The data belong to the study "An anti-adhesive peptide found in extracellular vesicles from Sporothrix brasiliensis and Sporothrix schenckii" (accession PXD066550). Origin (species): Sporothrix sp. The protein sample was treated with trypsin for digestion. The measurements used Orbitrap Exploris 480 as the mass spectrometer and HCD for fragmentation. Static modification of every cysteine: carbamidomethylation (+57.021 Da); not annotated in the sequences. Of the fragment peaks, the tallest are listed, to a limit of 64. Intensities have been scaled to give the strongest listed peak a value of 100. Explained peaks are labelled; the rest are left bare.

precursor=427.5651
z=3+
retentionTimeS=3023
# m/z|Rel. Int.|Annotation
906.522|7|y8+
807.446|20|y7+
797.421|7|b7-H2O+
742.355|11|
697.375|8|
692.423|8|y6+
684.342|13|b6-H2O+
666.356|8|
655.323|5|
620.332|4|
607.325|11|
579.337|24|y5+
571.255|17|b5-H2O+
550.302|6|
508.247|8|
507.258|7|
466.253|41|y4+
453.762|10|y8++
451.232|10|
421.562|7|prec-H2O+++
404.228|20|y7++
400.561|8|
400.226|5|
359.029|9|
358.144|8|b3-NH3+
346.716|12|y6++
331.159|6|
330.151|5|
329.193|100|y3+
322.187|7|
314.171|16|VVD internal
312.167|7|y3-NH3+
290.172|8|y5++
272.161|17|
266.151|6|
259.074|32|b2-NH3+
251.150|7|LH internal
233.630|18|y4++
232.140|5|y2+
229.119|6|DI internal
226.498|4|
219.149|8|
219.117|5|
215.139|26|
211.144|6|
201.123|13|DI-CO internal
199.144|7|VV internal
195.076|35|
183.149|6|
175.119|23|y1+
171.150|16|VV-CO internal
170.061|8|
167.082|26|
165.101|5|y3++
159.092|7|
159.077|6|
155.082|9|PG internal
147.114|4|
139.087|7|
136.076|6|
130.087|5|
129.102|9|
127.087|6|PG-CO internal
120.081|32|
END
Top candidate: QM(ox)VVDILHPGR, 99%
PTMs: oxidation on M2
Monoisotopic mass: 1279.6707 Da
Precursor mass error: +2.2 ppm